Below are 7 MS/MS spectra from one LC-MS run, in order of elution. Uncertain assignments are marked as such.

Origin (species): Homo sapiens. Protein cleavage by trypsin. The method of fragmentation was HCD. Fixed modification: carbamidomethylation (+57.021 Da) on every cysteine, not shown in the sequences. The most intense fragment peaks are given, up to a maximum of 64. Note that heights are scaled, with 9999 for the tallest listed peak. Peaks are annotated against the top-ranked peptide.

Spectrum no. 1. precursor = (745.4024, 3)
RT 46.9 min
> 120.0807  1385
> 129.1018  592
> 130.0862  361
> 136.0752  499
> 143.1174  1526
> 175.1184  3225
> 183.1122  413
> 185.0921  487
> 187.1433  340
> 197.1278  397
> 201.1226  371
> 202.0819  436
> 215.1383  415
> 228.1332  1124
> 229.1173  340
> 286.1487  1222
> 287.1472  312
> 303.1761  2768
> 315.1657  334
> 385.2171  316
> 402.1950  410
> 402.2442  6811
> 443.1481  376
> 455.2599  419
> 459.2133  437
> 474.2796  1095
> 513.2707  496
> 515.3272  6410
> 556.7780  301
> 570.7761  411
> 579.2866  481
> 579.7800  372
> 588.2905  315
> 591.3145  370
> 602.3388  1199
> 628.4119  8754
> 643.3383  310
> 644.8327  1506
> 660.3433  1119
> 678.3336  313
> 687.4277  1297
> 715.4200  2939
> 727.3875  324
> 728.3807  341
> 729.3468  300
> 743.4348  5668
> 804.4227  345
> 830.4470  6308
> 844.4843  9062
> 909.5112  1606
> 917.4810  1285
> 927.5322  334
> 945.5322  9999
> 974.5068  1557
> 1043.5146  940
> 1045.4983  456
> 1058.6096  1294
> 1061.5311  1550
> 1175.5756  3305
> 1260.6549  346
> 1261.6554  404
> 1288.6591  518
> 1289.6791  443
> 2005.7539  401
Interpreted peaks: imm(F) at 120.0807; a2 at 143.1174; y1 at 175.1184; internal LT-CO at 187.1433; internal LT-H2O at 197.1278; internal ID-CO at 201.1226; internal SN at 202.0819; internal LT at 215.1383; internal NL at 228.1332; internal ID at 229.1173; y2-NH3 at 286.1487; y2 at 303.1761; internal SNL at 315.1657; y3-NH3 at 385.2171; y3 at 402.2442; b4 at 474.2796; y4 at 515.3272; b11-H2O^2+ at 579.2866; b11-NH3^2+ at 579.7800; b11^2+ at 588.2905; b5 at 602.3388; y5 at 628.4119; b12^2+ at 644.8327; a6 at 687.4277; b6 at 715.4200; y6 at 743.4348; b7 at 830.4470; y7 at 844.4843; b8 at 917.4810; y8 at 945.5322; b9 at 974.5068; b10-H2O at 1043.5146; y9 at 1058.6096; b10 at 1061.5311; b11 at 1175.5756; b12 at 1288.6591
Rank 1: GIFRQIDSGSNLTTDLIVQR with an M+1 precursor (good)
Theoretical neutral mass: 2232.1862 Da
Explained intensity: 87%

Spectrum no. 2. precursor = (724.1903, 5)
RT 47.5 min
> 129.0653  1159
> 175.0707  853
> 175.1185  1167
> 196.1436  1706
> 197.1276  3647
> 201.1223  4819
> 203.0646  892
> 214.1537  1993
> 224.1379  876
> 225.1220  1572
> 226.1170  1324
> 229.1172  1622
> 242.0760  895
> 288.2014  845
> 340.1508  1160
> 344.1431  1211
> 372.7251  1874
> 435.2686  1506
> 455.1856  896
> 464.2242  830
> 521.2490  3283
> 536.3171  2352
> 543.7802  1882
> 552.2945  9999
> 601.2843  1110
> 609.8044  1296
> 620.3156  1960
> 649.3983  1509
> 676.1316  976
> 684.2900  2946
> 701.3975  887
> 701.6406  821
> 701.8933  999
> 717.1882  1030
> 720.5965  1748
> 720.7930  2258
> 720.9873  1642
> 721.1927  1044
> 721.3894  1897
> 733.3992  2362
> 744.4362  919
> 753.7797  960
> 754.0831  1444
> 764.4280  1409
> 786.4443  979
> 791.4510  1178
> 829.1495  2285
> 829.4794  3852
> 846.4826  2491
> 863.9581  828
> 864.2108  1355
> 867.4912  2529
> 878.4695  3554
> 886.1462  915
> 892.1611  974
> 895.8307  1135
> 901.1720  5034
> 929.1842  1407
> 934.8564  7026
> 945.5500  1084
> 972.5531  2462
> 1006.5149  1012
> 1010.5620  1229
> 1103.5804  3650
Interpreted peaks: a2 at 214.1537; b2-H2O at 224.1379; b2-NH3 at 225.1220; b3-NH3 at 340.1508; y6^2+ at 372.7251; b7-H2O at 684.2900; prec-H2O^5+ at 720.5965; prec-NH3^5+ at 720.7930; prec-NH3^5+ 13C at 720.9873; prec-NH3^5+ 13C2 at 721.1927; prec-NH3^5+ 13C3 at 721.3894; y6 at 744.4362; y19^3+ at 791.4510; y20^3+ at 829.1495; y20^3+ 13C at 829.4794; y21^3+ at 867.4912; y22^3+ at 901.1720; y23^3+ at 934.8564; y24^3+ at 972.5531; y25^3+ at 1010.5620
Rank 1: QIDSGSNLTTDLIVQRIITNRLEYEARNQKK (good)
Theoretical neutral mass: 3615.9333 Da
Explained intensity: 37%

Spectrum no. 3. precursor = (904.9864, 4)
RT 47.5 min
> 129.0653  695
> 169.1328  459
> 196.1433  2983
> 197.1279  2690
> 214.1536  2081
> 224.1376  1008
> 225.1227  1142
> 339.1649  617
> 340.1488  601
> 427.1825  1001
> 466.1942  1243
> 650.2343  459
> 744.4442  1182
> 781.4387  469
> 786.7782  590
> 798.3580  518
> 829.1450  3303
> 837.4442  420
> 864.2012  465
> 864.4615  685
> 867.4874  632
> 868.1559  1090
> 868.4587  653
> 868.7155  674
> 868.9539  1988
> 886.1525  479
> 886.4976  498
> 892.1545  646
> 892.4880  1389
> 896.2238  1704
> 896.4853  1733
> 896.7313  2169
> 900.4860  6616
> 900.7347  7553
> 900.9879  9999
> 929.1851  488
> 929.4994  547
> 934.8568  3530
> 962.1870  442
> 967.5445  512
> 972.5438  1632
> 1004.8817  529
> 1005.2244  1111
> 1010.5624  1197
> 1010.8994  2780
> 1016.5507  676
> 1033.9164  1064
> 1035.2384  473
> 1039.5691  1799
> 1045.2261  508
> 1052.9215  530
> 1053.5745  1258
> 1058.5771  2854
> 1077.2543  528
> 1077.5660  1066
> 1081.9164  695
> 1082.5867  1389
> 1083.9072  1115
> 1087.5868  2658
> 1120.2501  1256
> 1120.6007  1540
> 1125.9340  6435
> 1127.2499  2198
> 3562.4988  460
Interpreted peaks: a2 at 214.1536; b2-H2O at 224.1376; b2-NH3 at 225.1227; b3-H2O at 339.1649; b3-NH3 at 340.1488; b4-NH3 at 427.1825; y6 at 744.4442; b8-NH3 at 798.3580; y20^3+ at 829.1450; y21^3+ at 867.4874; prec-H2O^4+ at 900.4860; prec-NH3^4+ at 900.7347; prec-NH3^4+ 13C at 900.9879; y23^3+ at 934.8568; y24^3+ at 972.5438; y25^3+ at 1010.5624; y25^3+ 13C at 1010.8994; y26^3+ at 1039.5691; y27^3+ at 1058.5771; y28^3+ at 1087.5868; y29^3+ at 1125.9340
Rank 1: QIDSGSNLTTDLIVQRIITNRLEYEARNQKK (good)
Theoretical neutral mass: 3615.9333 Da
Explained intensity: 58%

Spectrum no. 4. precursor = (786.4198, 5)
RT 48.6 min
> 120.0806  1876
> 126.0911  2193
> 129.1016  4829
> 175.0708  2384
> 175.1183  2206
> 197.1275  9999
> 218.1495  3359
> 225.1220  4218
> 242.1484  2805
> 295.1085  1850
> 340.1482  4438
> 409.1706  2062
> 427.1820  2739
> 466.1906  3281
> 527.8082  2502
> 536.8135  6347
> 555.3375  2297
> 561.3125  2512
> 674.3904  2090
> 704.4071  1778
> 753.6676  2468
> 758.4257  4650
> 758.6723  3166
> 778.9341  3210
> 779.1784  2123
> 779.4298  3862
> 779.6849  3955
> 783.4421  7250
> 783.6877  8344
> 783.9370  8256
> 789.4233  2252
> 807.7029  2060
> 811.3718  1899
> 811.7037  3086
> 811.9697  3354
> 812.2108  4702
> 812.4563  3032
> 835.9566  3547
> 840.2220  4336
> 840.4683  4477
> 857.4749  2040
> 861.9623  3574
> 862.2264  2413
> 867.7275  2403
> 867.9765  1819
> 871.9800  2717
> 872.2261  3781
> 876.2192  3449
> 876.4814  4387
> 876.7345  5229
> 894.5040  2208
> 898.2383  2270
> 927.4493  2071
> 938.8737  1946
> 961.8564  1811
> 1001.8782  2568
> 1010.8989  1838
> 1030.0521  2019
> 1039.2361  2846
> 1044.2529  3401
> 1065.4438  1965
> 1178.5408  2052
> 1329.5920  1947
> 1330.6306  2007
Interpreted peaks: y1-H2O at 129.1016; a2 at 197.1275; y2 at 218.1495; b2 at 225.1220; b3 at 340.1482; b4-H2O at 409.1706; b4 at 427.1820; b5-H2O at 466.1906; y9-H2O^2+ at 527.8082; y9^2+ at 536.8135; b22^3+ at 812.4563; y26^3+ at 1044.2529
Rank 1: (-17.03)-QIDSGSNLTTDLIVQRIITNRLEYEARNQKKEAK (tentative)

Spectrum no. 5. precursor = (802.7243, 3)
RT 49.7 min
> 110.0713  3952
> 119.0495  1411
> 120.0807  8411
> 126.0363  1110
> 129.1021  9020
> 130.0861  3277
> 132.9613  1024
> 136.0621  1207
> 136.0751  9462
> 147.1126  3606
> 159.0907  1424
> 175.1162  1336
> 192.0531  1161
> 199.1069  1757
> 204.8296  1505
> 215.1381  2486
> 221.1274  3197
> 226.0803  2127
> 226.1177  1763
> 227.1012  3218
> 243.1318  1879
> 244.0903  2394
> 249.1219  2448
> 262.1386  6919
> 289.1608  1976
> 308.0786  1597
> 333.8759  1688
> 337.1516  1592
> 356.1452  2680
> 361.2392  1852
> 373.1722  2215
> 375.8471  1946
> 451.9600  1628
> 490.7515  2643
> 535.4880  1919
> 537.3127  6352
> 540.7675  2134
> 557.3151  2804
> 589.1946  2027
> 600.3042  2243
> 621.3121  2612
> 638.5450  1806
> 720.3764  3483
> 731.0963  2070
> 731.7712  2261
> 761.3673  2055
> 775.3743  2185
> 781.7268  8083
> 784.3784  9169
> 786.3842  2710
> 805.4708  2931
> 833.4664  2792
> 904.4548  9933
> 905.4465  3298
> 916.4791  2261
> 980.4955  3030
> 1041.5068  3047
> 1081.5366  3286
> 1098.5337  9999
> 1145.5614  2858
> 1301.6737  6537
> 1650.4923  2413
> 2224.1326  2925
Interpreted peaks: imm(H) at 110.0713; imm(F) at 120.0807; y1-H2O at 129.1021; y1-NH3 at 130.0861; imm(Y) at 136.0751; y1 at 147.1126; imm(W) at 159.0907; internal LT at 215.1381; internal TF-CO at 221.1274; internal QD at 244.0903; internal TF at 249.1219; y2 at 262.1386; y3-NH3 at 373.1722; b8-H2O^2+ at 490.7515; y9-H2O^2+ at 540.7675; b5-CH4SO at 557.3151; y5-NH3 at 600.3042; b5 at 621.3121; b6-CH4SO at 720.3764; b6 at 784.3784; y6-NH3 at 786.3842; b7-CH4SO at 833.4664; y7 at 904.4548; b8-H2O at 980.4955; y8 at 1041.5068; y9 at 1098.5337; b9 at 1145.5614
Rank 1: RM(+15.99)GFLYLTFYGHTWQVQDK (good)
Theoretical neutral mass: 2405.1627 Da
Explained intensity: 58%

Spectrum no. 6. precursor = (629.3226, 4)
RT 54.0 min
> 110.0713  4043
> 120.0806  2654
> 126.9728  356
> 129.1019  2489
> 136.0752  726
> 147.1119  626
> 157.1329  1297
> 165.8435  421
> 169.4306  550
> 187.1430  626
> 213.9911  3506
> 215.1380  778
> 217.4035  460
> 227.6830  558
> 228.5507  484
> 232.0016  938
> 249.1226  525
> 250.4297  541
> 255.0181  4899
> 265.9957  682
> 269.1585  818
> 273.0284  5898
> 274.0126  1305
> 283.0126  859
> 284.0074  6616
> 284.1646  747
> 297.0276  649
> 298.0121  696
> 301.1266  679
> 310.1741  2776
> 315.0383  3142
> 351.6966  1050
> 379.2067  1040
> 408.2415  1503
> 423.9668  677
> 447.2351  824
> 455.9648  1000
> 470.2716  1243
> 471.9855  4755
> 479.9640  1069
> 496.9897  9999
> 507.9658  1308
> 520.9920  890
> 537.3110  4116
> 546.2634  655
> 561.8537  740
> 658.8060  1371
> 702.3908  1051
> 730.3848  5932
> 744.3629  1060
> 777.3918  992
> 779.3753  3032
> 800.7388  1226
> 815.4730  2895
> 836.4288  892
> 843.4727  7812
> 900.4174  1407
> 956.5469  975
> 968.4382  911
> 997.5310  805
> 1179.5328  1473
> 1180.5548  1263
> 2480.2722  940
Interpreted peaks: imm(H) at 110.0713; imm(F) at 120.0806; y1-H2O at 129.1019; imm(Y) at 136.0752; y1 at 147.1119; a2 at 157.1329; b5^2+ at 284.1646; y2 at 310.1741; internal AGLH at 379.2067; y3 at 447.2351; b4 at 470.2716; internal ERPY at 546.2634; y10^2+ at 658.8060; a6 at 702.3908; b6 at 730.3848; y13^2+ at 779.3753; y20^3+ at 800.7388; a7 at 815.4730; b7 at 843.4727; y7-NH3 at 900.4174; b8 at 956.5469; y9 at 1179.5328
Rank 1: LAERPYIIAGLHFDQEVNHYK with an M+1 precursor (good)
Theoretical neutral mass: 2512.2863 Da
Explained intensity: 40%

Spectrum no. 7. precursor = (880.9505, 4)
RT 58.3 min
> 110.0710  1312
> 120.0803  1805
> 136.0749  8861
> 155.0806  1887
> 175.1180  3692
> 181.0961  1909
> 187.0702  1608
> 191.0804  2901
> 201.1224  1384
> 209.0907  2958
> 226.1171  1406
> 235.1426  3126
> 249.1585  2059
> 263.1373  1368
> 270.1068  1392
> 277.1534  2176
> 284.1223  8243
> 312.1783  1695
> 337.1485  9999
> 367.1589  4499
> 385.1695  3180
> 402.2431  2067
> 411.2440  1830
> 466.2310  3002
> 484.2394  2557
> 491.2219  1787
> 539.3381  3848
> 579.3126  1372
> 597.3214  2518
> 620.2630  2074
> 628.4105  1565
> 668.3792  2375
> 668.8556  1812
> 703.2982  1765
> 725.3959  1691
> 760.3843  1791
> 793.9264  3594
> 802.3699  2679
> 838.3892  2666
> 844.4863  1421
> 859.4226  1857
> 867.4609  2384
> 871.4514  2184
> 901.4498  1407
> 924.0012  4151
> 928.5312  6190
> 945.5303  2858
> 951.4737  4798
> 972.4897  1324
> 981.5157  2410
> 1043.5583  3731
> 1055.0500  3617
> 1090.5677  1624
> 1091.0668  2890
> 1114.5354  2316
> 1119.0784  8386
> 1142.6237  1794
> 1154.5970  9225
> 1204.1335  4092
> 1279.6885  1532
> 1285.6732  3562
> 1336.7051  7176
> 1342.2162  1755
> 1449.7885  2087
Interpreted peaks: imm(H) at 110.0710; imm(F) at 120.0803; imm(Y) at 136.0749; internal PG at 155.0806; y1 at 175.1180; internal GE at 187.0702; internal TV at 201.1224; b2-H2O at 209.0907; internal PQ at 226.1171; internal YV-CO at 235.1426; internal IY-CO at 249.1585; internal YV at 263.1373; internal IY at 277.1534; internal PGE at 284.1223; y2 at 312.1783; b3-H2O at 337.1485; internal PGET at 385.1695; y3 at 411.2440; internal PGETV at 484.2394; b5-H2O at 491.2219; y4 at 539.3381; internal PGETVI at 597.3214; b6-H2O at 620.2630; y5 at 668.3792; y11^2+ at 668.8556; y12^2+ at 725.3959; y13^2+ at 793.9264; b8 at 838.3892; y14^2+ at 867.4609; y15^2+ at 924.0012; y7 at 928.5312; b9 at 951.4737; y16^2+ at 981.5157; y8 at 1043.5583; y17^2+ at 1055.0500; y18^2+ at 1090.5677; y18^2+ 13C at 1091.0668; b10 at 1114.5354; y19^2+ at 1119.0784; y9 at 1142.6237; y20^2+ at 1154.5970; y21^2+ at 1204.1335; y10 at 1279.6885; y22^2+ at 1285.6732; y11 at 1336.7051; y12 at 1449.7885
Rank 1: EPQPGETVIYVAGAFDLFHIGHVDFLEKVHR (firm)
Theoretical neutral mass: 3519.7939 Da
Explained intensity: 80%